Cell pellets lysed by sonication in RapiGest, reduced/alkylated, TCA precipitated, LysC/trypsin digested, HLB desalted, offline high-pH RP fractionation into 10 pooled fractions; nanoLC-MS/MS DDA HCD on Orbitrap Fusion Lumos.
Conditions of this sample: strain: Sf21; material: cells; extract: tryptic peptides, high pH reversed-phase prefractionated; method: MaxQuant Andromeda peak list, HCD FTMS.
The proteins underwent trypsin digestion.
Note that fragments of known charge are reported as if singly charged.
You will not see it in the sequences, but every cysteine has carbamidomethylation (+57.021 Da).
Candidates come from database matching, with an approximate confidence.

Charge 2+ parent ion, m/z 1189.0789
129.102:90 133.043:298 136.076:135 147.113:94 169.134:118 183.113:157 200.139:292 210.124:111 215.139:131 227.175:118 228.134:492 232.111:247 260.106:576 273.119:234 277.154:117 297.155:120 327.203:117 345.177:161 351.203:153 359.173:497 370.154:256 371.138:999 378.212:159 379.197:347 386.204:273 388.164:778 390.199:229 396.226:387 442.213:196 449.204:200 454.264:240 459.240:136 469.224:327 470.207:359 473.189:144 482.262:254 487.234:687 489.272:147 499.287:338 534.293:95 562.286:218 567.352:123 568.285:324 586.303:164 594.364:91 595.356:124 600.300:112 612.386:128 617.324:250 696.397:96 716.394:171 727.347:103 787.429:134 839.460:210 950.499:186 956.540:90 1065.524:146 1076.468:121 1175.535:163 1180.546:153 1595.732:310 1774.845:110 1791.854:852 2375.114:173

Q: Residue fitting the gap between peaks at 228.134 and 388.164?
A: Subtraction gives 160.030, which matches the residue mass of cysteine (C) with carbamidomethylation (160.031).

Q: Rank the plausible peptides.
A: QVCVVPVGPNFDDYAVQVNEK [very strong]

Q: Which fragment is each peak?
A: b3-17 (371.138), y16 (1791.854), b3 (388.164), b4 (487.234), internal VC (260.106), internal VCV (359.173), b2 (228.134), b4-17 (470.207), b4-18 (469.224), b5-18 (568.285), y14 (1595.732), imm(C(cam)) (133.043), a2 (200.139), b3-18 (370.154), y5 (617.324), internal VC-28 (232.111), y3 (390.199), internal DYAV (449.204), y8 (950.499), y6 (716.394), b5 (586.303), internal PVGP (351.203), y10 (1180.546), y4 (489.272), y9 (1065.524), a4 (459.240), imm(Y) (136.076), y7 (787.429), internal VQV (327.203), y5-17 (600.300), b2-18 (210.124), y16-17 (1774.845), y1 (147.113), y1-18 (129.102)

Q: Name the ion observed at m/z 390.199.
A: m/z 390.199 represents y3, namely the last 3 residues (NEK), charge 1+.